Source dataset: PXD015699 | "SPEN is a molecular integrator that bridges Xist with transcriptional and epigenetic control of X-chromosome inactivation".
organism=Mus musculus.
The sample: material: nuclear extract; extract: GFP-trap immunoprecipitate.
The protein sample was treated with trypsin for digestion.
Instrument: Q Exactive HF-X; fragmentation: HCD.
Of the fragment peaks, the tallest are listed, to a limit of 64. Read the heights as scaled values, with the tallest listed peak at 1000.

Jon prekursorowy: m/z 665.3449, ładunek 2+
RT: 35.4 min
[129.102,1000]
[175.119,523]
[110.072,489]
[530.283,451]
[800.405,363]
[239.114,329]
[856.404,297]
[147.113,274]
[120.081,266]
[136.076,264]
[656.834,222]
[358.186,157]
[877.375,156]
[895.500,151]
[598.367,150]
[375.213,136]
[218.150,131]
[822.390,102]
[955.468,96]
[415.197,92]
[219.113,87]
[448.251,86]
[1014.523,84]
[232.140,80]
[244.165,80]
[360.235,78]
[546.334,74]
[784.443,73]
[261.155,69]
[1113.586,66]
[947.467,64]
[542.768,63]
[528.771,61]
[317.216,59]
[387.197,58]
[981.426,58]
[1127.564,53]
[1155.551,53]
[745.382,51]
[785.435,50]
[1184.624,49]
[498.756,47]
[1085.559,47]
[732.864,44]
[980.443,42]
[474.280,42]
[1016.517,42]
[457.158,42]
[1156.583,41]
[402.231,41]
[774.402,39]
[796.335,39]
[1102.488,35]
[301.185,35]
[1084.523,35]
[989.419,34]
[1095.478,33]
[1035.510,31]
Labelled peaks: 175.119 is y1 +R; 530.283 is y4 +FHA; 856.404 is y7 +PND; 955.468 is y8 +V; 219.113 is b2 +AF; 375.213 is b3 +R; 474.280 is b4 +V; 800.405 is b7 +PND; 947.467 is b8 +F; 1084.523 is b9 +H; 542.768 is b9++; 1155.551 is b10 +A; 358.186 is b3-NH3; 1127.564 is a10; 656.834 is p-NH3++; 110.072 is Imm-H; 120.081 is Imm-F
Call: AFRVPNDFHAR
Confidence: 0.99
Mods: none | Elemental formula: C60H88N20O15 | Error: +1.1 ppm | Explained intensity: 44% | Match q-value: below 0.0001 | Protein: tRNA pseudouridine synthase-like 1 (Pusl1, A2ADA5) | Precursor neutral mass: 1328.675 Da | Order taken from the database: A1-F2, P5-D7